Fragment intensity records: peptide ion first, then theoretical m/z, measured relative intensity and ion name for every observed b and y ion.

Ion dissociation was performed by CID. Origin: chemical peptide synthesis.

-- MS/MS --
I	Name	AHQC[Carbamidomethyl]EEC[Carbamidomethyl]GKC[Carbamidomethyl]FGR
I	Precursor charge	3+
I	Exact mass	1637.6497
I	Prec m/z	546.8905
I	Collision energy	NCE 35
Peak m/z|norm. int.|Ion
209.1033|35|b2
232.1404|1|y2
337.1619|8|b3
362.6816|2|y6++
379.2088|6|y3
442.6969|22|y7++
497.1925|9|b4
507.2182|9|y8++
539.2395|16|y4
571.7395|4|y9++
626.2351|5|b5
651.7548|48|y10++
667.3344|2|y5
715.7841|100|y11++
724.3559|6|y6
755.2777|8|b6
884.3865|4|y7
915.3083|1|b7
972.3298|2|b8
1013.4291|1|y8

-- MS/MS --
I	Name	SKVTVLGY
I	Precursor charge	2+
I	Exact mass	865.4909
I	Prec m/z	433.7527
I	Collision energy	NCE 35
Peak m/z|norm. int.|Ion
182.0812|44|y1
216.1343|49|b2
239.1026|86|y2
315.2027|15|b3
343.2158|2|b7++
352.1867|61|y3
390.2367|1|y7++
416.2504|76|b4
451.2551|37|y4
515.3188|63|b5
552.3028|24|y5
628.4028|100|b6
651.3712|88|y6
685.4243|52|b7

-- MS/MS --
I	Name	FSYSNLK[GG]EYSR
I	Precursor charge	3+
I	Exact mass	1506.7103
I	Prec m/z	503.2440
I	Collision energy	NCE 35
Peak m/z|norm. int.|Ion
235.1077|10|b2
262.1510|4|y2
398.7010|12|y5++
425.2143|13|y3
455.2431|9|y6++
477.7376|3|b7++
485.2031|3|b4
512.2645|2|y7++
542.2589|1|b8++
554.2569|29|y4
555.7805|17|y8++
599.2460|2|b5
637.3122|100|y9++
680.8282|19|y10++
712.3301|3|b6
796.3948|3|y5

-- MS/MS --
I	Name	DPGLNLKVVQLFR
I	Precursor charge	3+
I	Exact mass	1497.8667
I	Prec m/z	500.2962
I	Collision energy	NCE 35
Peak m/z|norm. int.|Ion
175.1190|6|y1
213.0870|6|b2
270.1085|10|b3
282.1686|5|y4++
322.1874|19|y2
331.7029|20|y5++
369.7109|9|b7++
381.2371|12|y6++
383.1925|28|b4
419.2451|12|b8++
435.2714|42|y3
445.2845|2|y7++
468.7793|46|b9++
532.8086|18|b10++
558.8480|100|y9++
563.3300|83|y4
589.3506|12|b11++
610.3195|2|b6
615.3901|10|y10++
643.9008|42|y11++
662.3984|30|y5
662.8848|12|b12++
738.4145|13|b7
761.4669|8|y6
837.4828|17|b8
936.5513|3|b9

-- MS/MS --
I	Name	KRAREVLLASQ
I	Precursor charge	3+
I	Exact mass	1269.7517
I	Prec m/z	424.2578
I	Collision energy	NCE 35
Peak m/z|norm. int.|Ion
147.0764|19|y1
234.1084|15|y2
305.1456|2|y3
418.2296|18|y4
483.8140|19|b8++
519.3326|91|b9++
562.8486|100|b10++
571.8356|9|y10++

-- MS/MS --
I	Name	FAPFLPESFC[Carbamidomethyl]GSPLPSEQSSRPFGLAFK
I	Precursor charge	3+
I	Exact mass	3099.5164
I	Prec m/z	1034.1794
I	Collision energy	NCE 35
Peak m/z|norm. int.|Ion
576.3181|100|b5
880.9702|57|y16++
1106.5464|29|y20++
1150.0624|29|y21++
1393.1864|29|y25++

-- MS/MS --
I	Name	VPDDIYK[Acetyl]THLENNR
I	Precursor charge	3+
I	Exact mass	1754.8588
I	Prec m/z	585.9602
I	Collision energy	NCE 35
Peak m/z|norm. int.|Ion
391.6988|4|y6++
427.1823|4|b4
442.2227|4|y7++
527.2755|11|y8++
532.2474|7|y4
540.2664|7|b5
556.2745|4|b9++
608.8071|41|y9++
645.3315|7|y5
665.3491|22|y10++
722.8626|33|y11++
780.3761|100|y12++
782.3904|4|y6
828.9025|74|y13++

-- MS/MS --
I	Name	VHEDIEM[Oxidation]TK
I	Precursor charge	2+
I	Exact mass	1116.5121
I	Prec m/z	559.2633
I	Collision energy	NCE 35
Peak m/z|norm. int.|Ion
237.1346|45|b2
248.1605|1|y2
366.1772|18|b3
395.1959|7|y3
481.2041|9|b4
486.2106|2|b8++
509.7291|84|y8++
524.2385|10|y4
594.2882|7|b5
637.3225|9|y5
723.3308|7|b6
752.3495|31|y6
870.3662|3|b7
881.3921|100|y7
971.4139|4|b8

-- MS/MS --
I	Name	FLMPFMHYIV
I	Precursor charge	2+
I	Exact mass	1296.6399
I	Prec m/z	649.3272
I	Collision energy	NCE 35
Peak m/z|norm. int.|Ion
231.1703|1|y2
261.1598|29|b2
392.2002|16|b3
453.7307|3|y7++
489.2530|1|b4
519.2510|32|y8++
531.2925|5|y4
534.2457|12|b8++
575.7930|6|y9++
590.7877|100|b9++
636.3214|3|b5
662.3331|1|y5
767.3619|3|b6
809.4014|1|y6
904.4208|1|b7
906.4542|72|y7
1037.4948|34|y8
1067.4841|10|b8
1180.5682|14|b9